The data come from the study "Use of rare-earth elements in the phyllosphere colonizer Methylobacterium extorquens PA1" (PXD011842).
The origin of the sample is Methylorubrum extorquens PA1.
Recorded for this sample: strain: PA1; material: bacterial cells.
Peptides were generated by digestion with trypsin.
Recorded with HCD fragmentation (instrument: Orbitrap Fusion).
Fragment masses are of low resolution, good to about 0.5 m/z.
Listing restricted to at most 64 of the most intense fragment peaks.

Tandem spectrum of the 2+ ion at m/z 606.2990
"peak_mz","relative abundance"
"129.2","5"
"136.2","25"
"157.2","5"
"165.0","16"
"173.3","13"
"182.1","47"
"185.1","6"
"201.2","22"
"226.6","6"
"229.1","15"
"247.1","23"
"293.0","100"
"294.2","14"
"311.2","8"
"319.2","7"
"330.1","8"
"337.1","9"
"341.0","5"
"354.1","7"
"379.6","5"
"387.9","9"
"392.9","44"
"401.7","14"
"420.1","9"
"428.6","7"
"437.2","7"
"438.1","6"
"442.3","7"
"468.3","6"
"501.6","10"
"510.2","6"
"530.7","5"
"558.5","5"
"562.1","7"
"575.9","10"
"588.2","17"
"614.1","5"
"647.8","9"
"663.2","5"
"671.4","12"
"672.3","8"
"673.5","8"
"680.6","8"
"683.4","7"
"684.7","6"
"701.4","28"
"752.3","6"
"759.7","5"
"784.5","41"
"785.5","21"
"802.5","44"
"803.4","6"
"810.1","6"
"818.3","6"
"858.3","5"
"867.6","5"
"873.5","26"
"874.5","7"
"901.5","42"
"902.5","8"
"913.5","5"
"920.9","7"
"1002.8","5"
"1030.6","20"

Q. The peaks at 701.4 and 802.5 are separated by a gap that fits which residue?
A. Difference 101.1, in line with threonine (T) (residue mass 101.0).

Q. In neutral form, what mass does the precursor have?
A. Applying (m/z − 1.00728) × 2 yields 1210.583 Da.

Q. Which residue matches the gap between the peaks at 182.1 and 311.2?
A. The interval measures 129.1 and matches glutamate (E), residue mass 129.0.

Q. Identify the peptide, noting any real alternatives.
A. GREASSITVEY
ID confidence: 99%
Could also be: none

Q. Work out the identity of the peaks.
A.
- Imm-Y, 136.2
- y1, 182.1
- y2, 311.2
- b8-H2O^2, 392.9
- b6, 588.2
- a7, 673.5
- b7-H2O, 683.4
- b7, 701.4
- b8-H2O, 784.5
- b8, 802.5
- b8 M+1, 803.4
- a9, 873.5
- b9, 901.5
- b9 M+1, 902.5
- b10, 1030.6